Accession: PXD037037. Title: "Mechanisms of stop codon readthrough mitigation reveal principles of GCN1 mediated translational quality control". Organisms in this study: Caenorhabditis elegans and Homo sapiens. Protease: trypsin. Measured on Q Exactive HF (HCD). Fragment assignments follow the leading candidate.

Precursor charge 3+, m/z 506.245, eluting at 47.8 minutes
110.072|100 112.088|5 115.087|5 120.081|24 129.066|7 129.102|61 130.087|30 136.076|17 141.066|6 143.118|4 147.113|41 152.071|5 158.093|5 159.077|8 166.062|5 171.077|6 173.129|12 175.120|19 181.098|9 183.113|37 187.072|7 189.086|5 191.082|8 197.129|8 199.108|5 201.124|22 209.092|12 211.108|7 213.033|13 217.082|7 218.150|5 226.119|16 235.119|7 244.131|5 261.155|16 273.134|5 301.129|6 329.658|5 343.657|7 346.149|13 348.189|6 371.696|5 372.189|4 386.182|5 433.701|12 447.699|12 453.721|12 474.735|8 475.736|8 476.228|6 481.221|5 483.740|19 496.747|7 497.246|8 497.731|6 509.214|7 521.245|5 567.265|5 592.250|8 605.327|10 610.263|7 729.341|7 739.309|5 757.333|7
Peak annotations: y1 147.113 | y2 261.155 | y3 348.189 | y6 605.327 | y7^2 371.696 | y1-18 129.102 | y1-17 130.087 | y2-17 244.131 | b2-18 209.092 | b3-18 346.149 | b4-18 509.214 | b5-18 610.263 | b6-18 757.333 | b7-18^2 447.699 | a2 199.108 | internal-GT-18 141.066 | internal-GT 159.077 | internal-TS-18 171.077 | internal-TS 189.086 | internal-PH 235.119 | internal-HY-28 273.134 | internal-HY 301.129 | internal-TFH 386.182 | imm(H) 110.072 | imm(F) 120.081 | imm(Y) 136.076
Peptide matches:
  EPHYTFHVGTSNK: 0.90
PTMs: none
Molecular formula: C68H97N19O21
Backbone bonds with an ion: 5 of 12